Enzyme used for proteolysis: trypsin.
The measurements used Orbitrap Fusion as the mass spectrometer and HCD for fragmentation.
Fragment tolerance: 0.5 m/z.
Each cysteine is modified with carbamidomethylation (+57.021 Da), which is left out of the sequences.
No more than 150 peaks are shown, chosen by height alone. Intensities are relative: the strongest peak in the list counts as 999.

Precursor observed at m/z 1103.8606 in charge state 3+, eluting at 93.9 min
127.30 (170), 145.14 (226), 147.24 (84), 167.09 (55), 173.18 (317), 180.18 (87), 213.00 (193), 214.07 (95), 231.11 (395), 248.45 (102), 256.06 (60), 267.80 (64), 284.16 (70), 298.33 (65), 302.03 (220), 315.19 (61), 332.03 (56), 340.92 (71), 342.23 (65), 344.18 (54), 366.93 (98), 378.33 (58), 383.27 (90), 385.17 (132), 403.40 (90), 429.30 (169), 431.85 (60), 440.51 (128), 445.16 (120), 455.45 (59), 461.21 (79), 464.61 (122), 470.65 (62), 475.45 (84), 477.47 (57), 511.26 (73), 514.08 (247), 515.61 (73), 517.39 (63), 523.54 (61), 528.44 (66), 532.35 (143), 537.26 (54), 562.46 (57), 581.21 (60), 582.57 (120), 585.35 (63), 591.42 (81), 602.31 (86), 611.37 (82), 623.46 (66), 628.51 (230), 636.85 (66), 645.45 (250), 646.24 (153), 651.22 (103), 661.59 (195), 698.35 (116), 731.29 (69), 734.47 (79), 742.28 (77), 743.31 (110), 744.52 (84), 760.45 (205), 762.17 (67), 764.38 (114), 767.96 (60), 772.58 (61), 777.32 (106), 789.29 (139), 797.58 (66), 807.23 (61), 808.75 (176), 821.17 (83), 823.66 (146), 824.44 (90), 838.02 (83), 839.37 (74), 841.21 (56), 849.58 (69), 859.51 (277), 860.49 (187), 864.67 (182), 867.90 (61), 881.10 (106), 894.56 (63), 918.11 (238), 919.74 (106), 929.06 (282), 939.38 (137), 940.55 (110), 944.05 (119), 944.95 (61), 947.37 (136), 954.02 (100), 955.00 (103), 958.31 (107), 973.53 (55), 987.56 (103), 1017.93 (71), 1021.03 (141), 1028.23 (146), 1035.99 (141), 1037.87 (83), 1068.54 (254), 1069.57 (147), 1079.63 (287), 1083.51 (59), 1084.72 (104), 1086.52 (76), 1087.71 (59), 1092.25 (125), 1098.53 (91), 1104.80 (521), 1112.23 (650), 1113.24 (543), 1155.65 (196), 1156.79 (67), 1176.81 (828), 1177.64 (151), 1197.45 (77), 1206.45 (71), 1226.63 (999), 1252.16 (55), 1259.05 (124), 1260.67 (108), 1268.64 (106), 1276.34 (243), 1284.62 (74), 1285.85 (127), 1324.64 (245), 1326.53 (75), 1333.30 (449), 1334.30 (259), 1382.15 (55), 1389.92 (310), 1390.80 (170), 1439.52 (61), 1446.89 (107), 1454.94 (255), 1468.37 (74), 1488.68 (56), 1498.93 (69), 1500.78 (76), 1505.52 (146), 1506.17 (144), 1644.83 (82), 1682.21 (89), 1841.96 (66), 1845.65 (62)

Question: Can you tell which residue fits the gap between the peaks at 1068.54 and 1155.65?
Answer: They sit 87.11 apart, and that matches serine (S) (residue mass 87.03).

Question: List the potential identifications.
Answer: TAETELDVVEGMQFDRGYLSPYFVTNAEK (prob. 0.99)

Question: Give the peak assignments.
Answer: 147.24 y1 +K; 461.21 y4 +NAE; 231.11 y4^2+; 562.46 y5 +T; 1068.54 y9; 1155.65 y10 +S; 1268.64 y11 +L; 1488.68 y13 +GY; 1644.83 y14 +R; 954.02 y16^2+ +FD; 1083.51 y18^2+ +MQ; 1112.23 y19^2+ +G; 1176.81 y20^2+ +E; 1333.30 y23^2+ +DVV; 1389.92 y24^2+ +L; 173.18 b2 +TA; 403.40 b4 +ET; 532.35 b5 +E; 645.45 b6 +L; 760.45 b7 +D; 859.51 b8 +V; 284.16 b3-H2O; 385.17 b4-H2O; 145.14 a2; 860.49 b8 iso1; 1156.79 y10 iso1

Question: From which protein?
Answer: Chaperonin GroEL (groEL, A0A1S1NYT7), residues 182 to 210 (not unique: other genes encoding it, 3).